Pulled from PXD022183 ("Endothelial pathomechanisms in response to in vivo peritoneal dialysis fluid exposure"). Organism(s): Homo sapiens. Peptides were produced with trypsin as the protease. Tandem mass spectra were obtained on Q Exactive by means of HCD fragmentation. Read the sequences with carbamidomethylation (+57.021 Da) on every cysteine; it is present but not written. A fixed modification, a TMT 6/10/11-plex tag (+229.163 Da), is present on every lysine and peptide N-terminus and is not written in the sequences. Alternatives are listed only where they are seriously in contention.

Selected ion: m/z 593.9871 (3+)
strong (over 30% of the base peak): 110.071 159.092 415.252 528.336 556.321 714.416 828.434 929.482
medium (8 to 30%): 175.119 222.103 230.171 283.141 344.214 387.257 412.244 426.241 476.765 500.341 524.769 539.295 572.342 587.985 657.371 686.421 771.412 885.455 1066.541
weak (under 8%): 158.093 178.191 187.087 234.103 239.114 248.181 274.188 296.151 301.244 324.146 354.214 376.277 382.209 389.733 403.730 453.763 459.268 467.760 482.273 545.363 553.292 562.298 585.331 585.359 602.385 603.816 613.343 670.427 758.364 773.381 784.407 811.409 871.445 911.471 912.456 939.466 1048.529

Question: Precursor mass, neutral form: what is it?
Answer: It is 1778.939 Da, since (m/z − 1.00728) × 3 gives that value.

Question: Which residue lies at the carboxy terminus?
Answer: Arginine (R).

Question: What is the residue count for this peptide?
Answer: 14 residues.

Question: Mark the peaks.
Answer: y1 +R = 175.119, y2 +V = 274.188, y4 +GQ = 459.268, y5 +P = 556.321, y6 +T = 657.371, y7 +N = 771.412, y8 +G = 828.434, y9 +T = 929.482, y10 +H = 1066.541, b1 +N = 344.214, b2 +A = 415.252, b3 +L = 528.336, b4 +W = 714.416, b5++ +H = 426.241, b6++ +T = 476.765, b8++ +GN = 562.298, y1-NH3 = 158.093, y5-NH3 = 539.295, y8-NH3 = 811.409, y9-H2O = 911.471, y9-NH3 = 912.456, y10-H2O = 1048.529, y10-H2O++ = 524.769, b6-H2O++ = 467.760, b8-H2O++ = 553.292, b9-H2O++ = 603.816, a2 = 387.257, a3 = 500.341, a4 = 686.421, parent-H2O+++ = 587.985, internal HT = 239.114, internal PGQ = 283.141, internal WH-CO = 296.151, internal WH = 324.146, internal PGQV = 382.209, H immonium = 110.071, W immonium = 159.092, cleaved tag = 230.171

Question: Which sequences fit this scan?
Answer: NALWHTGNTPGQVR (99%)

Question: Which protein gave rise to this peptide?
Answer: Thrombospondin-1 (THBS1, P07996), residues 1078 to 1091 (not unique: other genes encoding it, 1).

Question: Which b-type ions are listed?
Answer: b1, b2, b3, b4, b5, b6 and b8.

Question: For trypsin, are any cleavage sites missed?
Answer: The peptide contains none.